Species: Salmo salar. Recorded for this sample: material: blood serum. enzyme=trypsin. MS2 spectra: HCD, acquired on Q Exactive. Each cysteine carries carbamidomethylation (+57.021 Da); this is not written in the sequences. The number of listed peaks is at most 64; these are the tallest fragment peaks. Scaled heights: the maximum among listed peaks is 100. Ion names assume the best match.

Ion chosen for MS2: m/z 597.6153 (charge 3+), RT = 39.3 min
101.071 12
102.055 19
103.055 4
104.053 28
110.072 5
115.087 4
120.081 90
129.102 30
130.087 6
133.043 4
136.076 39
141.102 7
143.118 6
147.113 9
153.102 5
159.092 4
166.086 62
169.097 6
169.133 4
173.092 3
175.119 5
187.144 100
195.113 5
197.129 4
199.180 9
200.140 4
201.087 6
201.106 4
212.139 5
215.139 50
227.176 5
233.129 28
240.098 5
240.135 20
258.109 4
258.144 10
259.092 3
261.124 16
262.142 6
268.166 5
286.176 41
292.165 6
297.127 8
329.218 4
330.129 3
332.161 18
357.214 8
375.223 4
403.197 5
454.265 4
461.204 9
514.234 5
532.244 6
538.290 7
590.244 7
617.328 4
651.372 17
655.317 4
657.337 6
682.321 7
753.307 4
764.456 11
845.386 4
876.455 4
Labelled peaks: 166.086 [y1] | 297.127 [y2] | 682.321 [y5] | 845.386 [y6] | 215.139 [b2] | 286.176 [b3] | 357.214 [b4] | 454.265 [b5] | 617.328 [b6] | 197.129 [b2-H2O] | 268.166 [b3-H2O] | 187.144 [a2] | 329.218 [a4] | 141.102 [int. AP-CO] | 169.097 [int. AP] | 173.092 [int. AE-CO] | 201.087 [int. AE] | 233.129 [int. PY-CO] | 240.098 [int. EQ-H2O] | 240.135 [int. AAP] | 258.109 [int. EQ] | 258.144 [int. KE] | 259.092 [int. EE] | 261.124 [int. PY] | 292.165 [int. YK] | 330.129 [int. AEE] | 332.161 [int. APY] | 403.197 [int. AAPY] | 461.204 [int. PYAE] | 590.244 [int. PYAEE] | 753.307 [int. PYAEEY] | 101.071 [imm(Q)] | 102.055 [imm(E)] | 104.053 [imm(M)] | 120.081 [imm(F)] | 136.076 [imm(Y)]
Possible sequences:
1. TLAAPYAEEYKEQMF | firm
Modified residues: none
Chemical formula: C82H119N17O26S
Intensity explained: 78%
Neutral mass: 1789.824 Da
Specificity: one end was not made by the enzyme